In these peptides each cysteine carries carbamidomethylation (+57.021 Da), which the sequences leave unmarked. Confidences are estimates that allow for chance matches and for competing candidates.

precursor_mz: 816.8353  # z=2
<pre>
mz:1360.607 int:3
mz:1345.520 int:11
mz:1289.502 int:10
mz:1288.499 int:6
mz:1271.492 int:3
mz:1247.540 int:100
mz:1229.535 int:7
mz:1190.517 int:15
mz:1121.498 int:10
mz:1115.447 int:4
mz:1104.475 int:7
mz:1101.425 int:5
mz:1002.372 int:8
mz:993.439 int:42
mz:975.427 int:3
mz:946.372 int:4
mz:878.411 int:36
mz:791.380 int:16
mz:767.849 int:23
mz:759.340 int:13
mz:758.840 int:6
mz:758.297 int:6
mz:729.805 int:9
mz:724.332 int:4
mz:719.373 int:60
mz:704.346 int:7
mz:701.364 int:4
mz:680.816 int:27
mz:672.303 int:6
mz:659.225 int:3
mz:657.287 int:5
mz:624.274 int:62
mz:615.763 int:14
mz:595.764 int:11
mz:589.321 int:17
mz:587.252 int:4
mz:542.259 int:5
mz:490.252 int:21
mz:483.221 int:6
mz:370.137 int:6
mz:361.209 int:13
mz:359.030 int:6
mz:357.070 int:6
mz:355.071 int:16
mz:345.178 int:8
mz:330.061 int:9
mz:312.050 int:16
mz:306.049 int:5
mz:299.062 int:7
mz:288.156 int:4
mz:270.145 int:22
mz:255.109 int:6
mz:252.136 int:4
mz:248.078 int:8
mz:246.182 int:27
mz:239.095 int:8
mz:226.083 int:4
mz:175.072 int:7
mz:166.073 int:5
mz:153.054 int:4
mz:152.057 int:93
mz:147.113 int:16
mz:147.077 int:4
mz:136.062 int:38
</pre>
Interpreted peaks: 147.11 -> y1 +K | 246.18 -> y2 +V | 361.21 -> y3 +D | 490.25 -> y4 +E | 589.32 -> y5 +V | 704.35 -> y6 +D | 791.38 -> y7 +S | 878.41 -> y8 +S | 993.44 -> y9 +D | 1121.50 -> y10 +Q | 1288.50 -> y11 +S(+79.97) | 1345.52 -> y12 +G | 729.81 -> y13²⁺ +I | 175.07 -> b2 +SS | 288.16 -> b3 +I | 345.18 -> b4 +G | 975.43 -> y9-H2O | 1104.48 -> y10-NH3 | 1190.52 -> y11-H3PO4 | 595.76 -> y11-H3PO4²⁺ | 1247.54 -> y12-H3PO4 | 624.27 -> y12-H3PO4²⁺ | 680.82 -> y13-H3PO4²⁺ | 724.33 -> y14-H3PO4²⁺ | 270.15 -> b3-H2O | 542.26 -> b6-H3PO4 | 657.29 -> b7-H3PO4 | 946.37 -> b10-H3PO4 | 147.08 -> a2 | 767.85 -> precursor-H3PO4²⁺ | 1289.50 -> y11 iso1
Best match: SSIGS(+79.97)QDSSDVEDVK
Reliability: high, 99%
Modifications: phosphorylation on S5
Explained intensity: 58%
Residues the ladder does not order: none

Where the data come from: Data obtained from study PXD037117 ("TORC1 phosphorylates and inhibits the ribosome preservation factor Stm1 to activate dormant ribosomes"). Organisms in this study: Saccharomyces cerevisiae and Homo sapiens. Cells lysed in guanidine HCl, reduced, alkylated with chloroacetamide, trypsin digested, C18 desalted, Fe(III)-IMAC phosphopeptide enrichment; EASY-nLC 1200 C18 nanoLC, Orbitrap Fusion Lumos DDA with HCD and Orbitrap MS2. Sample conditions: extract: phosphopeptides (Fe(III)-IMAC enrichment). Spectra from Orbitrap Fusion Lumos.